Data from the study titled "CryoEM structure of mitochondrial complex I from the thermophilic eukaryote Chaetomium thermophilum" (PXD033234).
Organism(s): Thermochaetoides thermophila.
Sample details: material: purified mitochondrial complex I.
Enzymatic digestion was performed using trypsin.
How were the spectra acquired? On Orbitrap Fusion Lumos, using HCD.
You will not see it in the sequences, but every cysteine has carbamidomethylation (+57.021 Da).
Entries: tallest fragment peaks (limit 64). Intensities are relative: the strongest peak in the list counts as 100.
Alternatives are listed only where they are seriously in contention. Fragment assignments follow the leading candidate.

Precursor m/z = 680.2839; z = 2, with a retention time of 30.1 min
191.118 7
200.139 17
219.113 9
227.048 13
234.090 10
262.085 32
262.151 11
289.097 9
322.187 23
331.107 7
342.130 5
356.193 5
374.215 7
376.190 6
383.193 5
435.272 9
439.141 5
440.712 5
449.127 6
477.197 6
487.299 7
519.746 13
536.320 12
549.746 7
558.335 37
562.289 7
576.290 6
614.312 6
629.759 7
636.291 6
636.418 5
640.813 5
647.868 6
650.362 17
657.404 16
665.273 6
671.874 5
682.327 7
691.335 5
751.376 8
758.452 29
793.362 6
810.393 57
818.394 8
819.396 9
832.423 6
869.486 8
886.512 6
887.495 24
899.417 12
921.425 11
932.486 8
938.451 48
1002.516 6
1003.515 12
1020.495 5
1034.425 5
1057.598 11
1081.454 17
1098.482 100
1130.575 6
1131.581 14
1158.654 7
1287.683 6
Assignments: 322.187 = y2 +FR, 435.272 = y3 +L, 536.320 = y4 +T, 650.362 = y5 +N, 810.393 = y6 +C, 938.451 = y7 +Q, 1098.482 = y8 +C, 549.746 = y8^2, 629.759 = y9^2 +C, 262.085 = b2 +TC, 793.362 = y6-NH3, 921.425 = y7-NH3, 1081.454 = y8-NH3, 234.090 = a2, 289.097 = int(CQ), 449.127 = int(CCQ)
Likeliest peptide: TCCQCNTLFR - 0.99
Modifications: only the fixed ones | Monoisotopic mass: 1358.5530 Da | Precursor error: +0.2 ppm | Cleavages seen: 8 of 9 | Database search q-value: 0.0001 | Source protein: Uncharacterized protein (CTHT_0034390, G0S669) | Position in protein: 207-216 | Order not fixed by the main ion series: F9-R10
Likely co-fragmented peptide: AADKEVHETGIETVAIQAR, 3+, precursor 680.02. Ions: 374.215 = y3, 487.299 = y4, 558.335 = y5, 614.312 = b6, 657.404 = y6, 751.376 = b7, 758.452 = y7, 887.495 = y8, 1057.598 = y10, 1158.654 = y11, 1287.683 = y12